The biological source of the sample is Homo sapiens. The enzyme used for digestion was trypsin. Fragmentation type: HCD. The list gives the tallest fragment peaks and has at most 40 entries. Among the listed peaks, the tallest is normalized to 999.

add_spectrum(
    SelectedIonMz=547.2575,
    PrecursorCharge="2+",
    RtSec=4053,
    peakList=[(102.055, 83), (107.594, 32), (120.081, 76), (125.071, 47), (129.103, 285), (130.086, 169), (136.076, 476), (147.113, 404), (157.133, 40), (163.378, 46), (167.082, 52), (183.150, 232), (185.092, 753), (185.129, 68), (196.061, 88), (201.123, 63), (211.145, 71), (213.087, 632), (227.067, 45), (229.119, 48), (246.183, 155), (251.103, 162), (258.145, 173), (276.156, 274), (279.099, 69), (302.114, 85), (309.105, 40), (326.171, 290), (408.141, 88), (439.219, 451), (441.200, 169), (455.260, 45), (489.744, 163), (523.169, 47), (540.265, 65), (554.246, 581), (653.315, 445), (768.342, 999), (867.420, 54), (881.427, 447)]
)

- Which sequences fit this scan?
  DPIDVN[+0.9840]YEK - 0.99

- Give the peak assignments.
  102.055,immonium E
129.103,y1-18
130.086,y1-17
136.076,immonium Y
147.113,y1
183.150,int(PI-28)
185.092,a2
201.123,int(ID-28)
211.145,int(PI)
213.087,b2
229.119,int(ID)
251.103,int(N[+0.9840]Y-28)
258.145,y2-18
276.156,y2
279.099,int(N[+0.9840]Y)
326.171,b3
408.141,int(N[+0.9840]YE)
439.219,y3
441.200,b4
489.744,y8^2
540.265,b5
554.246,y4
653.315,y5
768.342,y6
881.427,y7

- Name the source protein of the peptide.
  Poly [ADP-ribose] polymerase 1 (PARP1, P09874), residues 788 to 796.

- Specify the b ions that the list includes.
  b2, b3, b4 and b5.